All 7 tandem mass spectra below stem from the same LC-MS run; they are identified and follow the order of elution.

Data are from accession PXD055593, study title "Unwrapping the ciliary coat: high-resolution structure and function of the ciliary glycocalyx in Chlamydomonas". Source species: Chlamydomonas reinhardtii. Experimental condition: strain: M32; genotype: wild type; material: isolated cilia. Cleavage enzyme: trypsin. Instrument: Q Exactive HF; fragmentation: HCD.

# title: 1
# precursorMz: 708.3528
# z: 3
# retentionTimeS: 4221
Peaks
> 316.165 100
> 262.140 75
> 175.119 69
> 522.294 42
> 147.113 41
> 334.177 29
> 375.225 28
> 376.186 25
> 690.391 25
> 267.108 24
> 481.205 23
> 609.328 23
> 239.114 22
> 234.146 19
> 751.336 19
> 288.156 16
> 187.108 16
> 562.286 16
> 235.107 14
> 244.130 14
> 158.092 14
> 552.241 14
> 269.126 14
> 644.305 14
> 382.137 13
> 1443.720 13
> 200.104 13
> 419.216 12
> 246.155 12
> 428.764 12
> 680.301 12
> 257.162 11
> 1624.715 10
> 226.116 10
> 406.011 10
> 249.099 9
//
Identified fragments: 147.113 = y(1), 234.146 = y(2), 239.114 = a(2), 249.099 = b(2)-H2O, 267.108 = b(2), 288.156 = y(3)-NH3, 382.137 = b(3), 481.205 = b(4), 522.294 = y(10)++, 552.241 = b(5), 680.301 = b(6), 751.336 = b(7)
Best candidate: HEDVAQAEAEAAERPTIASK [90%]
Modifications: none; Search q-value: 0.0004

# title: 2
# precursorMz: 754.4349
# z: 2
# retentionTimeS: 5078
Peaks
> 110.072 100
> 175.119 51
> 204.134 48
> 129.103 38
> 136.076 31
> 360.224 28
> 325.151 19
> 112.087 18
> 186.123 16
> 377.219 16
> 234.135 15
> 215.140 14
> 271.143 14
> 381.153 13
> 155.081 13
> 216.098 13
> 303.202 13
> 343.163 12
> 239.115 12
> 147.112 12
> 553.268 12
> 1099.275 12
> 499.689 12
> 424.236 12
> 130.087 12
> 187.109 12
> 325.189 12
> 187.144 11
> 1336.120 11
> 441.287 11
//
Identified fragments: 110.072 = Imm-H, 129.103 = y(1)-H2O, 130.087 = y(1)-NH3, 147.112 = y(1), 186.123 = y(2)-H2O, 187.109 = b(2), 204.134 = y(2), 303.202 = y(3), 360.224 = y(4), 553.268 = b(5)
Best candidate: VSQHTLIVGNVGVGK [90%]
Modifications: none; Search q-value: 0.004

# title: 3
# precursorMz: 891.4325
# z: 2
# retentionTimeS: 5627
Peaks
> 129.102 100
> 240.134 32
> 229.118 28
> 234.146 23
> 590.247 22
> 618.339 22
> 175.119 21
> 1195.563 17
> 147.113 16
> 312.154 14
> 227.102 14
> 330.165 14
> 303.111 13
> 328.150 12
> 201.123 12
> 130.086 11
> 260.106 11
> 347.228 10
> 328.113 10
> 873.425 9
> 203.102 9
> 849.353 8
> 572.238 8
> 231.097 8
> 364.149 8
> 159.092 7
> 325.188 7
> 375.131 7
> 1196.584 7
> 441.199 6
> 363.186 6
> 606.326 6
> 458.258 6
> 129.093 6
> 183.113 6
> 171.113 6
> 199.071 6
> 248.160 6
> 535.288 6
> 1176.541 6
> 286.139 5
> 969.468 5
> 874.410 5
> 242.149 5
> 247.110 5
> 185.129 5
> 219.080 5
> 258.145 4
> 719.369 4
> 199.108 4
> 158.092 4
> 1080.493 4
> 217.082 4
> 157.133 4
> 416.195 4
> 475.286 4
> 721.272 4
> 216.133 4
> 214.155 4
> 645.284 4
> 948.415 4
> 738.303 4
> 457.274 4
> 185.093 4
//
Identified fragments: 129.102 = y(1)-H2O, 130.086 = y(1)-NH3, 147.113 = y(1), 201.123 = a(2), 216.133 = y(2)-H2O, 229.118 = b(2), 234.146 = y(2), 312.154 = b(3)-H2O, 328.150 = internal PET, 330.165 = b(3), 347.228 = y(3), 364.149 = internal TFD, 375.131 = internal DMQ, 441.199 = b(4)-H2O, 457.274 = y(4)-H2O, 458.258 = y(4)-NH3, 475.286 = y(4), 590.247 = internal PETFD, 606.326 = y(5), 645.284 = b(11)-H2O++, 969.468 = y(8), 1080.493 = y(9)-H2O, 1176.541 = b(10), 1195.563 = y(10)
Best candidate: IDTEKPETFDMQLSK [99%]
Modifications: none; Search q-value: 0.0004

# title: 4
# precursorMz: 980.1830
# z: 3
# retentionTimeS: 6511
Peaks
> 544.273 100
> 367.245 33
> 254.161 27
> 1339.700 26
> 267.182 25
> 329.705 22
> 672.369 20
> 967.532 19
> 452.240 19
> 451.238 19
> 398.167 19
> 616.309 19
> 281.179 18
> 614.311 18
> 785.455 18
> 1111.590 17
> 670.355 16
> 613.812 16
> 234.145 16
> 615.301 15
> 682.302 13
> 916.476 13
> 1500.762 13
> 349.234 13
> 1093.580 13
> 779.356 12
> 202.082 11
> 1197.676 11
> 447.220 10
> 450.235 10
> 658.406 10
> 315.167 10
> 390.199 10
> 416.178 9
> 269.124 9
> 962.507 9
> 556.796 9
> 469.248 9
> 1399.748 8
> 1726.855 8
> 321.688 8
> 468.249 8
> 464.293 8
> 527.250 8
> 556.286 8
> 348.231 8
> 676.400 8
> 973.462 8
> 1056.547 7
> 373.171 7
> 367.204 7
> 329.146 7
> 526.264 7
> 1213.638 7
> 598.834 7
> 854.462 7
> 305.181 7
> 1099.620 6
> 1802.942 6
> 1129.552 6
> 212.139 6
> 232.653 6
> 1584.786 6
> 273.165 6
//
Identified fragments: 202.082 = internal NS, 232.653 = b(4)++, 254.161 = internal PR, 269.124 = internal PGN, 281.179 = b(5)++, 315.167 = internal SNI, 329.705 = b(6)++, 349.234 = b(3)-H2O, 367.245 = b(3), 373.171 = y(3)-NH3, 390.199 = y(3), 398.167 = internal PGNE, 447.220 = y(4), 464.293 = b(4), 526.264 = y(5)-H2O, 527.250 = y(5)-NH3, 544.273 = y(5), 658.406 = b(6), 670.355 = b(13)++, 672.369 = y(6), 785.455 = y(7), 967.532 = b(9), 1093.580 = b(11)-H2O, 1099.620 = y(10), 1111.590 = b(11), 1339.700 = b(13), 1500.762 = y(14)
Best candidate: IPRPPPPPDGSIDVTADNSNILKPGNEK [99%]
Modifications: none; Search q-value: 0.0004

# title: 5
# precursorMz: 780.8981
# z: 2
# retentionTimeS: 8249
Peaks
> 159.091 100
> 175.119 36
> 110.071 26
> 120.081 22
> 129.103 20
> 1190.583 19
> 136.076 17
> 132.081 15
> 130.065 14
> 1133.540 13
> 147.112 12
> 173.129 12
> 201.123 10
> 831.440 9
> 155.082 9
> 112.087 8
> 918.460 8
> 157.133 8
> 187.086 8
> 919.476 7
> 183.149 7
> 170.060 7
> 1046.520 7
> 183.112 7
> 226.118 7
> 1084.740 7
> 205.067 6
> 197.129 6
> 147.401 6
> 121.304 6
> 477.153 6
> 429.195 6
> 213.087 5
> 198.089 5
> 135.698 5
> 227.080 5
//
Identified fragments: 112.087 = Imm-R-NH3, 157.133 = a(2), 159.091 = Imm-W, 175.119 = y(1), 831.440 = y(6), 918.460 = y(7), 1046.520 = y(9), 1133.540 = y(10), 1190.583 = y(11)
Best candidate: LAWGSGASWEIVER [90%]
Modifications: none; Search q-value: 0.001

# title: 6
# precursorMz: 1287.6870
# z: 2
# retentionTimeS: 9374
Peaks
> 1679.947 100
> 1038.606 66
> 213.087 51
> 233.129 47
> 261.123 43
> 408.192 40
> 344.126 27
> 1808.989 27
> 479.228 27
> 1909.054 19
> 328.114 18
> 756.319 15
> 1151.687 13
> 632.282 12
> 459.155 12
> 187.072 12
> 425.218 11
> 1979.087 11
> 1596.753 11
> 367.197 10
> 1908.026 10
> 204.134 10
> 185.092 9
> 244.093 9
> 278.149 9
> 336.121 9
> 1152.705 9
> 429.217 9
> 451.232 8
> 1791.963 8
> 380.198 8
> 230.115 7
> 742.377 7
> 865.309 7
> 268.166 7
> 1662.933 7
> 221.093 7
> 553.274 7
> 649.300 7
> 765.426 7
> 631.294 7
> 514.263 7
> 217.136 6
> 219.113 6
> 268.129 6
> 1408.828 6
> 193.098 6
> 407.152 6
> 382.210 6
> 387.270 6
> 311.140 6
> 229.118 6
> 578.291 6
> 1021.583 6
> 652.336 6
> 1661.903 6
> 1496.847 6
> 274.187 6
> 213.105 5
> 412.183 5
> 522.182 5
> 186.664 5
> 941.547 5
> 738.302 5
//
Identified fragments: 268.129 = b(3)-H2O, 268.166 = internal LPG, 274.187 = y(2), 387.270 = y(3), 408.192 = internal PYF, 479.228 = internal PYFA, 553.274 = internal PGGNVQ, 649.300 = b(6)-H2O, 941.547 = y(9), 1021.583 = y(10)-NH3, 1038.606 = y(10), 1151.687 = y(11), 1408.828 = y(14), 1662.933 = y(17)-NH3, 1679.947 = y(17), 1791.963 = y(18)-NH3, 1808.989 = y(18), 1979.087 = y(20)
Best candidate: STPYFAVEPSSGTVLPGGNVQVLVR [90%]
Modifications: none; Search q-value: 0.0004

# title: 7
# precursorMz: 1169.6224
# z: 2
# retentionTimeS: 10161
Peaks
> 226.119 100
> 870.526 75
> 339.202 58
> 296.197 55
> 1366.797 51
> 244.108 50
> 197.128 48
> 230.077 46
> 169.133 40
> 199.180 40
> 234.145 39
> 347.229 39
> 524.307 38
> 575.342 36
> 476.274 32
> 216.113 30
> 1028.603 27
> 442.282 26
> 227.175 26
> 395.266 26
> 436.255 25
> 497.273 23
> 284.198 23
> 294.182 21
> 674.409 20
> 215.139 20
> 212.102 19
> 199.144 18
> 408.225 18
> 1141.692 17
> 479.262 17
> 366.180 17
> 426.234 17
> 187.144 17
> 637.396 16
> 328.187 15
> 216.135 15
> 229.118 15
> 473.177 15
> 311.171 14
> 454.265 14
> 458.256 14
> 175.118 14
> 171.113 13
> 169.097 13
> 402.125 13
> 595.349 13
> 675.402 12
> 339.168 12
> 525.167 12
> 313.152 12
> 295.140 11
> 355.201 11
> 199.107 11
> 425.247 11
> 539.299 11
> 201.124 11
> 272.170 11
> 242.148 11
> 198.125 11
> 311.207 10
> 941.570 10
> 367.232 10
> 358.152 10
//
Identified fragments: 199.180 = a(2), 216.135 = y(2)-H2O, 227.175 = b(2), 234.145 = y(2), 284.198 = b(3), 296.197 = internal PVV, 328.187 = internal VVE, 339.202 = internal PQL, 347.229 = y(3), 355.201 = internal SAPV, 358.152 = internal GWN, 367.232 = internal APVV, 395.266 = internal PVVV, 402.125 = internal NDDG, 426.234 = internal PQLS, 473.177 = internal GWND, 476.274 = y(4), 497.273 = internal PQLSA, 524.307 = internal PVVVE, 575.342 = y(5), 637.396 = internal PVVVEL, 674.409 = y(6), 870.526 = y(8), 941.570 = y(9), 1028.603 = y(10), 1141.692 = y(11), 1366.797 = y(13)
Best candidate: ILGWNDDGTPQLSAPVVVELSK [99%]
Modifications: none; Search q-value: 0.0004